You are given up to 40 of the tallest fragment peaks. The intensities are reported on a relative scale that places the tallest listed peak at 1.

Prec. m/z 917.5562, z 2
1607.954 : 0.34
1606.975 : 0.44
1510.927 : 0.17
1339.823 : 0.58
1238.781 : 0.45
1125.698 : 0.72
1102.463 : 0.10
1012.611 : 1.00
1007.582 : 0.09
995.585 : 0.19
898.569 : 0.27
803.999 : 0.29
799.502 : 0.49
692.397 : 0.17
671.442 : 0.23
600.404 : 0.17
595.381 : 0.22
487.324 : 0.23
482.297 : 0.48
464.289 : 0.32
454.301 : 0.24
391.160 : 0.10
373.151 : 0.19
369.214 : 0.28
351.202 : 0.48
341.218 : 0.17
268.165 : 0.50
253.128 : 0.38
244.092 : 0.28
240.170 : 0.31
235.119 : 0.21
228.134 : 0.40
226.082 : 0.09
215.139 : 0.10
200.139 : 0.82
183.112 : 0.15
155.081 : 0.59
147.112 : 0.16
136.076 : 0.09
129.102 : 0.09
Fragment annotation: y1 +K = 147.112 | y4 +NLL = 487.324 | y5 +L = 600.404 | y6 +A = 671.442 | y7 +Q = 799.502 | y8 +V = 898.569 | y9 +N = 1012.611 | y10 +I = 1125.698 | y11 +L = 1238.781 | y12 +T = 1339.823 | y15 +PGI = 1606.975 | y15++ = 803.999 | b2 +NI = 228.134 | y1-H2O = 129.102 | y9-NH3 = 995.585 | b7-NH3 = 692.397 | a2 = 200.139 | int. PG = 155.081 | int. IT = 215.139 | int. IPG = 268.165 | int. LIN = 341.218 | int. PGIT = 369.214 | int. LNLL = 454.301 | int. PGITL = 482.297 | int. PGITLI = 595.381
Match: NIPGITLINVQALNLLK
Chance of being right: 90%
Lower-ranked matches: none close
Mods: none; Molecular formula: C84H148N22O23; Monoisotopic mass: 1833.1088 Da; Backbone bonds with an ion: 11 of 16; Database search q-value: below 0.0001; Neutral mass: 1833.098 Da

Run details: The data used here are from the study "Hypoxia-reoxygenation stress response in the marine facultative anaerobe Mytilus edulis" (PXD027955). Species of origin: Mytilus edulis. Conditions of this sample: material: digestive gland mitochondria; extract: phosphoprotein enrichment; treatment: normoxic control. The digestion used trypsin. These spectra were measured on Q Exactive.